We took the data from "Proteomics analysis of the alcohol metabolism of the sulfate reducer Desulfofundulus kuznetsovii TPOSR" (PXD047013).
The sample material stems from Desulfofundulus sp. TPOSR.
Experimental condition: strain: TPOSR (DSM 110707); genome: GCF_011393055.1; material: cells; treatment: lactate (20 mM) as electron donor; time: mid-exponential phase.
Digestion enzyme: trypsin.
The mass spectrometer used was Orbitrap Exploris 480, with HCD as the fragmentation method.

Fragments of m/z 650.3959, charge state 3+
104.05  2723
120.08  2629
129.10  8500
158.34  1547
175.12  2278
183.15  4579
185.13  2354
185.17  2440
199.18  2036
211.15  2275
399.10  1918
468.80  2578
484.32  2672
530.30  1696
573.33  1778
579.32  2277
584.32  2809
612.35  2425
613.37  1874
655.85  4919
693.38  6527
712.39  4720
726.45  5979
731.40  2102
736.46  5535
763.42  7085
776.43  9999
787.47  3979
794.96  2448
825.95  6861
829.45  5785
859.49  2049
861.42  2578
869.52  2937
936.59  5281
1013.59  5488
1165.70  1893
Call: LVPRFTDIAPILEVLPR (confidence 90%)
Chemical formula: C92H153N23O23 | Share of listed intensity explained: 23% | Cleavages seen: 5 of 16 | Residues whose order the peaks leave open: L1-A9, P10-I11, V14-P16
Ion assignments:
- immonium F, 120.08
- y1, 175.12
- a2, 185.17
- y8++, 468.80
- y4, 484.32
- y5, 613.37
- y6, 726.45
- y8, 936.59
- b9, 1013.59